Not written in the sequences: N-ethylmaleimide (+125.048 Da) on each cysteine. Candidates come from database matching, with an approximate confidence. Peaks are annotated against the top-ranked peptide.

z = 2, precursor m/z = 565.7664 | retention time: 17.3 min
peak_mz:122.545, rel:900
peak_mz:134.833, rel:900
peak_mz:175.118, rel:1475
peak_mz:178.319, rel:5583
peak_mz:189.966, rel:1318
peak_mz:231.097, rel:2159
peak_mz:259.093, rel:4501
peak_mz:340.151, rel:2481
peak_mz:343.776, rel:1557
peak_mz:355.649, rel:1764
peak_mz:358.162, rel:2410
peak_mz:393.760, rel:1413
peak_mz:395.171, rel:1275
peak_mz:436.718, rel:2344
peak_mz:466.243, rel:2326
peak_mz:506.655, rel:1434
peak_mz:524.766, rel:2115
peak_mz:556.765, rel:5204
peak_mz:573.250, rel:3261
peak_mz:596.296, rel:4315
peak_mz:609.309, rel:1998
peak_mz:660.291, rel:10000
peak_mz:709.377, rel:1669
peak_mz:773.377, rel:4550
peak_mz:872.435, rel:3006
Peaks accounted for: 175.118 -> y1+, 573.250 -> y5+, 660.291 -> y6+, 773.377 -> y7+, 872.435 -> y8+, 436.718 -> y8++, 259.093 -> b2+, 358.162 -> b3+, 709.377 -> y7-CH4SO+, 340.151 -> b3-H2O+, 231.097 -> a2+, 556.765 -> precursor-H2O++
Match: EEVLSGM[Oxidation]GHR, confident
Mods: oxidation on M7
Calculated monoisotopic mass: 1129.5186 Da
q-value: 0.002
Observed mass: 1129.518 Da

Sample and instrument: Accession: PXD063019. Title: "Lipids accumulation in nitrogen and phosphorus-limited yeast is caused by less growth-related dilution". The study covers Yarrowia lipolytica and Rhodotorula toruloides. Conditions of this sample: strain: IFO0880; material: cells; method: label-free data-dependent acquisition, Orbitrap Fusion Lumos. The sample was digested using trypsin. The spectra were recorded with HCD fragmentation.